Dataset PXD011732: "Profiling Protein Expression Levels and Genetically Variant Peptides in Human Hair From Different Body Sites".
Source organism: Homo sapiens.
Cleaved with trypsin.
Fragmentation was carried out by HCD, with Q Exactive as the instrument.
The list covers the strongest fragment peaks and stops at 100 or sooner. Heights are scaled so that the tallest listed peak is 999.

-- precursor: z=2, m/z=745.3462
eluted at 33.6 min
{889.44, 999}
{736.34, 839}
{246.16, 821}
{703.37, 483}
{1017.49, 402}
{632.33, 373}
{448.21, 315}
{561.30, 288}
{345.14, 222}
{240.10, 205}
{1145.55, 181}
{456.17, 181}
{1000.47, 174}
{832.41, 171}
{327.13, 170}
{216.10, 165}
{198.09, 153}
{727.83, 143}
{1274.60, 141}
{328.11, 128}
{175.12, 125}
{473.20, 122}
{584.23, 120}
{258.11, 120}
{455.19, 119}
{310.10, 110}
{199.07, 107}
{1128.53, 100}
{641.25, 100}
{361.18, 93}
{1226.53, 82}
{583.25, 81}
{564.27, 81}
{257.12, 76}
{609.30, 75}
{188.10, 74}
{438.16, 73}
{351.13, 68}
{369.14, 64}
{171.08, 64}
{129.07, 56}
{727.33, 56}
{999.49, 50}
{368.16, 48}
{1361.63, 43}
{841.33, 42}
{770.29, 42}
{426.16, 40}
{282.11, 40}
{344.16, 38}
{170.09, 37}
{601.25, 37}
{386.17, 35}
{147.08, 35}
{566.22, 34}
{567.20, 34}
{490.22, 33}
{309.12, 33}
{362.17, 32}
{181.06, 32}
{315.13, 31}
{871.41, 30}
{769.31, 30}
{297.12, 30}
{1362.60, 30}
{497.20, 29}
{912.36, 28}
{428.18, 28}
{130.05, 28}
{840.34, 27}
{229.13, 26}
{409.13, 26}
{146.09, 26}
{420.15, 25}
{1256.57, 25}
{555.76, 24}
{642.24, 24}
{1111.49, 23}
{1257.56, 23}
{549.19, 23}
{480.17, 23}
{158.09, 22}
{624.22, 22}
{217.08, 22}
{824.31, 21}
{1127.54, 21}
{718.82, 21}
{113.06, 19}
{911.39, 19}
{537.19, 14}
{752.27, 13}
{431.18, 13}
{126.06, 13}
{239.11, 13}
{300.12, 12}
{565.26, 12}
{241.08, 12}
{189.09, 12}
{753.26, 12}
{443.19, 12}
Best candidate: QSEQQGEAALSDAR - 99%
Precursor error: -1.8 ppm
Share of listed intensity explained: 84%
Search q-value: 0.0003
Peptide ends: one end was not made by the enzyme
Fragment annotation: y1-NH3 (158.09), y1 (175.12), a2 (188.10), int(SE-CO) (189.09), b2-H2O (198.09), b2-NH3 (199.07), b2 (216.10), int(SE) (217.08), y2-NH3 (229.13), int(EQ-H2O) (240.10), y2 (246.16), int(QQ) (257.12), int(EQ) (258.11), int(QGE-H2O) (297.12), int(QGE) (315.13), b3-H2O (327.13), b3-NH3 (328.11), y3-NH3 (344.16), b3 (345.14), y3 (361.18), int(EQQ-H2O) (368.16), int(EQQ) (386.17), y4-NH3 (431.18), int(EQQG) (443.19), y4 (448.21), b4-H2O (455.19), b4-NH3 (456.17), b4 (473.20), y5 (561.30), y11-H2O^2+ (564.27), b5-H2O (583.25), b5-NH3 (584.23), b5 (601.25), y6 (632.33), b6-NH3 (641.25), y7 (703.37), precursor-H2O^2+ (736.34), b7-H2O (769.31), b7-NH3 (770.29), y8 (832.41), b8-H2O (840.34), b8-NH3 (841.33), y9 (889.44), b9-H2O (911.39), y10-H2O (999.49), y10-NH3 (1000.47), y10 (1017.49), y11-H2O (1127.54), y11-NH3 (1128.53), y11 (1145.55), b12-H2O (1226.53), y12-H2O (1256.57), y12-NH3 (1257.56), y12 (1274.60), y13 (1361.63)